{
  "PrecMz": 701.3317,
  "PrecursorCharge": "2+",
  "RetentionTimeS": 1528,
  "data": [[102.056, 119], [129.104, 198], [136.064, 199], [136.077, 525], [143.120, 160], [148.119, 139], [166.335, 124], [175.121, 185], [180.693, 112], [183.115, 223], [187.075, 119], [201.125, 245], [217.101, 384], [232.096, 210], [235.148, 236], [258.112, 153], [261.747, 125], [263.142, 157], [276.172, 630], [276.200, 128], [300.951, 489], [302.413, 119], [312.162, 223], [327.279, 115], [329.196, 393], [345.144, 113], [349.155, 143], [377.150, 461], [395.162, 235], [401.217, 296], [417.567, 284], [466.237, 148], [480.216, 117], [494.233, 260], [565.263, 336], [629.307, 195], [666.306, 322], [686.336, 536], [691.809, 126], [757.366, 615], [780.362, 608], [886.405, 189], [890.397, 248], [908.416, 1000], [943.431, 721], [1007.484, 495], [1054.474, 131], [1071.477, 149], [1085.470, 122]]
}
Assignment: SGSYVQNTSSDTR
ID confidence: 0.90
Chemical formula: C55H88N18O25
Calculated monoisotopic mass: 1400.6168 Da
Share of listed intensity explained: 46%
Assignments:
ion	m/z
imm. Y	136.077
y1	175.121
b3	232.096
int. YV-CO	235.148
int. YV	263.142
y2	276.172
b4-H2O	377.150
b4	395.162
a5	466.237
b5	494.233
y5	565.263
y11++	629.307
y6	666.306
y7	780.362
y8-H2O	890.397
y8	908.416
y9	1007.484

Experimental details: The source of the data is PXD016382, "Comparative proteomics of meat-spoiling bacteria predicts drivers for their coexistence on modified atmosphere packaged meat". Conditions of this sample: material: bacterial cells; medium: meat simulation medium; time: exponential growth phase. The proteins were cleaved with trypsin. These are HCD spectra acquired on Q Exactive HF-X.